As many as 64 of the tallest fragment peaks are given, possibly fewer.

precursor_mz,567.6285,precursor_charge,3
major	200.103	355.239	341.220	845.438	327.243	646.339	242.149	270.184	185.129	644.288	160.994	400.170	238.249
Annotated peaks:
* 646.339 = y6
* 845.438 = y8
* 200.103 = b2
* 644.288 = b6
Proposed sequence: AQLTDDVIAQAEADIK
Assignment confidence: 90%
Precursor error: +0.5 ppm
Share of listed intensity explained: 36%
Bond coverage: 4 of 15
Protein: Elongation factor Ts (tsf, Q04HW4)
Protein positions: 237-252
Species: Streptococcus pneumoniae
Observed mass: 1699.864 Da
Stretches of unproven order: A1-Q2, L3-D6, V7-I8, A9-Q10, A11-K16

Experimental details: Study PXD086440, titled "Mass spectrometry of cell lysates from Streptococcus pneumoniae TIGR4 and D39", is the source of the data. Species listed for the study: Streptococcus pneumoniae TIGR4 and Streptococcus pneumoniae D39. The digesting enzyme was trypsin. MS instrument: Q Exactive HF.